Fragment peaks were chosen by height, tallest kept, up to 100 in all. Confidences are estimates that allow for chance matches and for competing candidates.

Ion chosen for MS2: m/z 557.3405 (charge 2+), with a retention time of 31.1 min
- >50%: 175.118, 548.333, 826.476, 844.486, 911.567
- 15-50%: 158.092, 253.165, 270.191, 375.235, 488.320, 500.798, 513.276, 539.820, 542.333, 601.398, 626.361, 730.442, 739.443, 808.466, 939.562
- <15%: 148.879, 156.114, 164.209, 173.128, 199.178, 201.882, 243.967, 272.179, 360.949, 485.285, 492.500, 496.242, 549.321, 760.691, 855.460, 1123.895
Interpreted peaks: y1 +R = 175.118; y3 +SI = 375.235; y4 +I = 488.320; y5 +I = 601.398; y6 +E = 730.442; y7 +N = 844.486; y8++ +R = 500.798; b2 +LR = 270.191; b4 +NE = 513.276; b5 +I = 626.361; b6 +I = 739.443; b7 +S = 826.476; b8 +I = 939.562; y1-NH3 = 158.092; b2-NH3 = 253.165; b7-H2O = 808.466; a4 = 485.285; a8 = 911.567; p-H2O++ = 548.333
Candidates:
  LRNEIISIR | 0.99
Formula: C48H88N16O14
Monoisotopic mass: 1112.6666 Da
Precursor mass error: -0.1 ppm
Backbone bonds with an ion: 8 of 8
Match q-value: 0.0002
Measured neutral mass: 1112.666 Da
Order not fixed by the main ion series: none

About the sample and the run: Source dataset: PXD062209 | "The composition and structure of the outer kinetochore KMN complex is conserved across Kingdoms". Sample source (organism): Arabidopsis thaliana. Recorded for this sample: material: cell suspension culture; extract: GSrhino affinity purification, on-bead digest. Enzymatic digestion was performed using trypsin. Source instrument: Q Exactive.